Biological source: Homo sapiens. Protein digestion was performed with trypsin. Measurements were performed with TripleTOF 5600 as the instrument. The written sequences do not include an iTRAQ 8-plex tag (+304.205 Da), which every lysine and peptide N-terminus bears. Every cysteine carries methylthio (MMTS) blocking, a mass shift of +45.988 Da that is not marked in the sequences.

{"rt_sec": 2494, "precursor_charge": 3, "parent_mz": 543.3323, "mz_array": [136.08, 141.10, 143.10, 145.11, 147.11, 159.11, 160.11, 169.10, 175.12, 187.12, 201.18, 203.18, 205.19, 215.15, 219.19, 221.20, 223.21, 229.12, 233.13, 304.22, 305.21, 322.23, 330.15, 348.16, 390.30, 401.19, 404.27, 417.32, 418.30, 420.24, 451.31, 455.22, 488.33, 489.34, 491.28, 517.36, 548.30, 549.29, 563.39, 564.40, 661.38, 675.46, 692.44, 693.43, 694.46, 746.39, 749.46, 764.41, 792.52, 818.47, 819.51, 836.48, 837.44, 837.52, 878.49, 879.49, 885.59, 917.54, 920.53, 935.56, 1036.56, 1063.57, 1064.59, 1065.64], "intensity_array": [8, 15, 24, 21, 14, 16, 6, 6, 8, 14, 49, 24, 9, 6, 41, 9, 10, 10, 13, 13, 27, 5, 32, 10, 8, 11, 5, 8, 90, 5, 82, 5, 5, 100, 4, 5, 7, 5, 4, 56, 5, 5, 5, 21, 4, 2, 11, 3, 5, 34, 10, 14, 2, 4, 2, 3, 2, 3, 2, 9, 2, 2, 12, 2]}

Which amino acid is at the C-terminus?
Lysine (K)

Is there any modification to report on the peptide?
None to report.

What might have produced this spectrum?
IAPYSVEIK
Estimated confidence: confident, 99%

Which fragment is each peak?
451.31 y1 +K | 564.40 y2 +I | 792.52 y4 +VE | 418.30 b1 +I | 489.34 b2 +A | 749.46 b4 +PY | 836.48 b5 +S | 935.56 b6 +V | 1064.59 b7 +E | 818.47 b5-H2O | 917.54 b6-H2O | 390.30 a1 | 169.10 int. AP | 229.12 int. VE | 136.08 imm Y | 305.21 cleaved tag

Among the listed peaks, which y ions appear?
y1, y2 and y4.